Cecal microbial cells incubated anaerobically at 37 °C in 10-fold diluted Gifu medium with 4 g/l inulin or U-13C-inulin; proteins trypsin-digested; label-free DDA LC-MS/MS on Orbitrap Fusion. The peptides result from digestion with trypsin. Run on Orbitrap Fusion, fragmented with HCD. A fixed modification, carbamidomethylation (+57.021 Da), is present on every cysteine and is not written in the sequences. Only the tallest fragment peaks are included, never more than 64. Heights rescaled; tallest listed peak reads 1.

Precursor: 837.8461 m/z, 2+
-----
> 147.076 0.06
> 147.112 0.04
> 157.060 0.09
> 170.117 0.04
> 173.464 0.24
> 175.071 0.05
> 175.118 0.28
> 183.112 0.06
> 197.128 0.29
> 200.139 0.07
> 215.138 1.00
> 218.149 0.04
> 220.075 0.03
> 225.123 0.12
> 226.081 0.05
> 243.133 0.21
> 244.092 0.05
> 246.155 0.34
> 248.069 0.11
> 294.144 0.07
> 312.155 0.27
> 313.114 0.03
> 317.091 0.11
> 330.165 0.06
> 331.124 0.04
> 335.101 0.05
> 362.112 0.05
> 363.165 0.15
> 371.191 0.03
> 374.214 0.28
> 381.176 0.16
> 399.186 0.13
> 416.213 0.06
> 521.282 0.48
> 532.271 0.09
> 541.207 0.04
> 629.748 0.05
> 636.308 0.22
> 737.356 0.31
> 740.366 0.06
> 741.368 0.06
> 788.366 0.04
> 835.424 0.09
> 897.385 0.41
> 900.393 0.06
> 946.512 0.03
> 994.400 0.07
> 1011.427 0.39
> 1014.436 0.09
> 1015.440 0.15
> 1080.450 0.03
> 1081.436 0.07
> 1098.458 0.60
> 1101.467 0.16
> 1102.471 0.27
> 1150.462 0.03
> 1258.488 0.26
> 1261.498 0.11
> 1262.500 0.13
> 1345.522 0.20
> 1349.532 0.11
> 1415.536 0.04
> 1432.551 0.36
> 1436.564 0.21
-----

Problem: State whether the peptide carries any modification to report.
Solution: No, none.

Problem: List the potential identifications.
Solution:
1) EISSCSNCTDFQAR | 0.99

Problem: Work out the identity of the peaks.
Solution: 147.076 = internal SS-28 | 157.060 = internal SS-18 | 175.071 = internal SS | 175.118 = y1 | 215.138 = a2 | 220.075 = internal SC-28 | 225.123 = b2-18 | 243.133 = b2 | 246.155 = y2 | 248.069 = internal SC | 312.155 = b3-18 | 317.091 = internal SSC-18 | 330.165 = b3 | 335.101 = internal SSC | 362.112 = internal CSN | 374.214 = y3 | 399.186 = b4-18 | 521.282 = y4 | 629.748 = y10(2+) | 636.308 = y5 | 737.356 = y6 | 897.385 = y7 | 994.400 = y8-17 | 1011.427 = y8 | 1080.450 = y9-18 | 1081.436 = y9-17 | 1098.458 = y9 | 1258.488 = y10 | 1345.522 = y11 | 1415.536 = y12-17 | 1432.551 = y12

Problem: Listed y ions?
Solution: y1, y2, y3, y4, y5, y6, y7, y8, y9, y10, y11 and y12.

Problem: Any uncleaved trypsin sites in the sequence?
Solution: None.

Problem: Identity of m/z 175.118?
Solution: The identity of the m/z 175.118 peak is y1: the last residue (R), charge 1+.